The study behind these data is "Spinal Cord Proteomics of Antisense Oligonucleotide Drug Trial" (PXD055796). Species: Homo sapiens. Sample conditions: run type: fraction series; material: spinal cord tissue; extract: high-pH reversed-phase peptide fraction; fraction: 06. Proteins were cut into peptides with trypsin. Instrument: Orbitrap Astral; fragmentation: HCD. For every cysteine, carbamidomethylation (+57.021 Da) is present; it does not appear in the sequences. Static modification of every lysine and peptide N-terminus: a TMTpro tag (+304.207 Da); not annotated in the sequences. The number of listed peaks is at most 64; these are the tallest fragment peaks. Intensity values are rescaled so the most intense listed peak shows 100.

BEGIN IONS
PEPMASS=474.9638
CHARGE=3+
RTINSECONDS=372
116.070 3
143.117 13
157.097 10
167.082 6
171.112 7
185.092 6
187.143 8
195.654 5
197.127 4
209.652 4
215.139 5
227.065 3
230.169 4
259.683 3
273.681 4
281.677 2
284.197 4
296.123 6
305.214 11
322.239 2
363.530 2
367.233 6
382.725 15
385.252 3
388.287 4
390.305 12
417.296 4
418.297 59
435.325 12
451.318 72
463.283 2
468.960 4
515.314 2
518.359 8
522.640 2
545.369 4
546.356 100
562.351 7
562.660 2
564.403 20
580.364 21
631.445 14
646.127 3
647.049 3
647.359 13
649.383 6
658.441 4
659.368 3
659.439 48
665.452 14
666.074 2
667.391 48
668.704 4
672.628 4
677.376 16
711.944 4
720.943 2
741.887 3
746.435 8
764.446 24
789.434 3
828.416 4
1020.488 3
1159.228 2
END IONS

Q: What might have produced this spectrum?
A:
- IQLPSEK - very high, 99%

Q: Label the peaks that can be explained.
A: 157.097: PS-CO internal | 167.082: PS-H2O internal | 185.092: PS internal | 281.677: y2-H2O^2 | 305.214: cleaved tag | 382.725: y4^2 | 390.305: a1 | 418.297: b1 | 451.318: y1 | 468.960: precursor-H2O^3 | 518.359: a2 | 546.356: b2 | 562.351: y2-H2O | 580.364: y2 | 631.445: a3 | 649.383: y3-H2O | 659.439: b3 | 667.391: y3 | 711.944: precursor^2 | 746.435: y4-H2O | 764.446: y4

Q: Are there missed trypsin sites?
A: No missed cleavages.

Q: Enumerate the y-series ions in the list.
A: y1, y2, y3 and y4.

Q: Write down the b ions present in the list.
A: b1, b2 and b3.

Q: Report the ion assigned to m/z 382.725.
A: It is y4^2 at m/z 382.725: the last 4 residues (PSEK), charge 2+.